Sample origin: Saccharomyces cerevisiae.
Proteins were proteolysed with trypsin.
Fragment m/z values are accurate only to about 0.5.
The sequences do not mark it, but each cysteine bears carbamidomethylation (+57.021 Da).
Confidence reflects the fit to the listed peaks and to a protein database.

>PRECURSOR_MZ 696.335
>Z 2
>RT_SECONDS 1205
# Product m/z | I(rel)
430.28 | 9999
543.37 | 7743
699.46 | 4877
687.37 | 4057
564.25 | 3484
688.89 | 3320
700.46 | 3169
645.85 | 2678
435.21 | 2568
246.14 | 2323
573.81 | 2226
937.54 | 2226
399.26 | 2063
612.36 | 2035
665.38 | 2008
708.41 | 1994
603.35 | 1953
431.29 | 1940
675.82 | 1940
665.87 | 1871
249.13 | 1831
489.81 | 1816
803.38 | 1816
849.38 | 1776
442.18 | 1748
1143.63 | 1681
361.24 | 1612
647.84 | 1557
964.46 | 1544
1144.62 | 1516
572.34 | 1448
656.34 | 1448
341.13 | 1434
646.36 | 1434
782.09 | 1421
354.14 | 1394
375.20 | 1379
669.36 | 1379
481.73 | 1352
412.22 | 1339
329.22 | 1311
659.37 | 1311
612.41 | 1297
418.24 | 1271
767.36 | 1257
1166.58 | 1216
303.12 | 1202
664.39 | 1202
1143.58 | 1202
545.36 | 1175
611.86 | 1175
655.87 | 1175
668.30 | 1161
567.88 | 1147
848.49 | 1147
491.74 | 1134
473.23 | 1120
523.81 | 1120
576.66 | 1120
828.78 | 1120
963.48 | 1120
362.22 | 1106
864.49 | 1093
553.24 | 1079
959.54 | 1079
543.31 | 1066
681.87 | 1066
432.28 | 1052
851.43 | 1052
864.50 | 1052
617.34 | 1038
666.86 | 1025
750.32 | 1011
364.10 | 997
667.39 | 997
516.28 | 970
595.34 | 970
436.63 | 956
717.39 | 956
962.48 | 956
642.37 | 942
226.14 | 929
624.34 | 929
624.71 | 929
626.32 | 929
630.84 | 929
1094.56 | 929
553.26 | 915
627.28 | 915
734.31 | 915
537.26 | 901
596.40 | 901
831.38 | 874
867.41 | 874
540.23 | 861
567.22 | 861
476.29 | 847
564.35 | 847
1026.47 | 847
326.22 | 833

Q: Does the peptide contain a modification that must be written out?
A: Yes. Modification(s): oxidation on M2.

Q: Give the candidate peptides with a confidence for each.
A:
#1 TM(+15.99)WEEGVLPWK | 0.99

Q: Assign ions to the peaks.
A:
* 430.28 = y3
* 543.37 = y4
* 642.37 = y5
* 699.46 = y6
* 1143.63 = y9
* 249.13 = b2
* 435.21 = b3
* 564.25 = b4
* 750.32 = b6
* 849.38 = b7
* 962.48 = b8
* 412.22 = y3-H2O
* 831.38 = b7-H2O
* 687.37 = precursor-H2O++
* 431.29 = y3 isotope
* 1144.62 = y9 isotope